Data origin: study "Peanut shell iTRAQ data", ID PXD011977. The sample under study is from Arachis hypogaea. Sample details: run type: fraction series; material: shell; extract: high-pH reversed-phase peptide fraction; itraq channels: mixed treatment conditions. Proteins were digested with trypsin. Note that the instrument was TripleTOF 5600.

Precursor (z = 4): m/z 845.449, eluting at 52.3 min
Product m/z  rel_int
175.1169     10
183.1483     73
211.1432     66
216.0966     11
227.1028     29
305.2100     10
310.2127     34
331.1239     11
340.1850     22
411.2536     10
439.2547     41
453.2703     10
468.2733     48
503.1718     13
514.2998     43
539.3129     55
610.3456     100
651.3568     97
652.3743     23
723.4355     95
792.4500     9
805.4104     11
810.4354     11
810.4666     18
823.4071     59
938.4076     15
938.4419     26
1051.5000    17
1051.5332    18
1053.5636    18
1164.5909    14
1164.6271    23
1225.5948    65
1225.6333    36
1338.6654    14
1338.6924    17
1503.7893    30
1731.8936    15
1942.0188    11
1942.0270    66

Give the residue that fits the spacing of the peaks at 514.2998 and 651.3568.
That is a gap of 137.0570, so it matches histidine (H) (residue mass 137.0589).

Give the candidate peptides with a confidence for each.
[iTRAQ8plex]-YAAISQDN[Deamidated]GLVPIVEPEILLDGDHPIER
Match probability: 0.95
Next best: none

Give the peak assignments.
y1 (175.1169), y4 (514.2998), y5 (651.3568), y7 (823.4071), y8 (938.4419), y9 (1051.5332), y10 (1164.5909), y13 (1503.7893), y15 (1731.8936), y17 (1942.0270), b1 (468.2733), b2 (539.3129), b3 (610.3456), b4 (723.4355), b5 (810.4666), b7 (1053.5636), b9 (1225.5948), b10 (1338.6924), y7-H2O (805.4104), b5-H2O (792.4500), PI-CO internal (183.1483), PI internal (211.1432), SQ internal (216.0966), EP internal (227.1028), LVP internal (310.2127), SQD internal (331.1239), PEI internal (340.1850), PIVE internal (439.2547), PEIL internal (453.2703)

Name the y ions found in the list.
y1, y4, y5, y7, y8, y9, y10, y13, y15 and y17.

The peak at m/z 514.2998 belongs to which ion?
m/z 514.2998, ion y4, the last 4 residues (PIER), charge 1+.

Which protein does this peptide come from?
Fructose-bisphosphate aldolase (Ahy_B09g099913, A0A444XV97), residues 207 to 234; the same sequence is also encoded elsewhere (other genes: 1).